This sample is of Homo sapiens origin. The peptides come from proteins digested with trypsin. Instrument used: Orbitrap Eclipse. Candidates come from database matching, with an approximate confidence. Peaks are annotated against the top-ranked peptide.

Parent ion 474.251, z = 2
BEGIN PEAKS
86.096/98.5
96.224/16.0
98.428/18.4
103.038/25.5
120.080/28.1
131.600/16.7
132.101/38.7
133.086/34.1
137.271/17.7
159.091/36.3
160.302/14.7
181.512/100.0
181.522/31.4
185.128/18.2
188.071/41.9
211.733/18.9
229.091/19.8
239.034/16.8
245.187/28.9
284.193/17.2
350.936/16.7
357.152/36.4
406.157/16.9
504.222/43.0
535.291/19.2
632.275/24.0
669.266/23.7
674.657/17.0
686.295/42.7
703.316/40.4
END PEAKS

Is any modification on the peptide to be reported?
No, there is none to report.

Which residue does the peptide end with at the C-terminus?
Leucine or isoleucine [L/I].

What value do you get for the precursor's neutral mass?
Result 946.487 Da; calc: (m/z − 1.00728) × 2.

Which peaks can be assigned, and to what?
  132.101 y1 +L
  245.187 y2 +L
  229.091 b2 +NN
  357.152 b3 +Q
  504.222 b4 +F
  632.275 b5 +Q
  703.316 b6 +A
  686.295 b6-NH3
  185.128 internal AL
  86.096 L/I immonium
  120.080 F immonium

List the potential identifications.
NNQFQALL
How sure: secure, 99%
Could also be: n/a